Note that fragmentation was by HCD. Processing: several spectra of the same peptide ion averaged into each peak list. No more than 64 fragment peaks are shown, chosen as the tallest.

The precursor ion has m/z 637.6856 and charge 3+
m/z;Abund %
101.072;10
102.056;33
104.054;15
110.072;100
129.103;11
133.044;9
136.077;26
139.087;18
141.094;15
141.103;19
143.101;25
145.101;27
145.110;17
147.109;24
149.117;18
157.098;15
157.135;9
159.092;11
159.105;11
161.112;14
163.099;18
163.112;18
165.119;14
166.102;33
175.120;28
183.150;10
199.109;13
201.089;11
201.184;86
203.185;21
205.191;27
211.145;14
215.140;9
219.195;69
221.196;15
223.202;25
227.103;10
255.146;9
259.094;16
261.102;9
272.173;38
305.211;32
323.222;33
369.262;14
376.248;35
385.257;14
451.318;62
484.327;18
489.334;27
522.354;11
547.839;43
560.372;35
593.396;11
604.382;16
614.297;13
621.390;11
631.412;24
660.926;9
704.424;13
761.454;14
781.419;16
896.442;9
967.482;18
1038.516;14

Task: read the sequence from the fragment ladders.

The precursor ion at m/z 637.6856 carries charge 3+, so its neutral mass is 1910.035 Da.

With water plus a proton (19.018) as the starting point, the y ladder from the C-terminus reads:
y1 175.120: +156.102 = R
y2 272.173: +97.053 = P
y3 385.257: +113.084 = L/I
y4 484.327: +99.070 = V
y5 621.390: +137.063 = H
y(n) 781.419: +160.029 = perhaps C + G (order unknown)
y(n) 896.442: +115.023 = D
y(n) 967.482: +71.040 = A
y(n) 1038.516: +71.034 = A
Taking the last y ion from MH+ leaves 872.53 = residues not identified by this step

The b series is read from the N-terminus and starts from a proton (1.007):
b1 376.248: +375.241 = A with the terminal +304.21
b2 489.334: +113.086 = L/I
b3 560.372: +71.038 = A
b4 631.412: +71.040 = A

The complement of y 1038.516 lies 242.12 from b 631.412: perhaps E + L/I (order unknown)

Partial sequence: [iTRAQ8plex]-ALAA{242.12}AAD{160.029}HVLPR. Each L may be isoleucine.

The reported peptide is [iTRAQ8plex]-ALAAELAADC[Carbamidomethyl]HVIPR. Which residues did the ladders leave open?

242.12 = EL (calculated 242.127)
160.029 = C[Carbamidomethyl] (calculated 160.031)
Whole peptide: calculated 1910.035 Da, measured 1910.035.

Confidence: near certain
Annotation:
mz,ion
102.056,imm E
110.072,imm H
133.044,imm C(cam)
175.120,y1
255.146,y2-NH3
272.173,y2
305.211,whole tag
376.248,b1
385.257,y3
484.327,y4
489.334,b2
560.372,b3
621.390,y5
631.412,b4
781.419,y6
896.442,y7
967.482,y8
1038.516,y9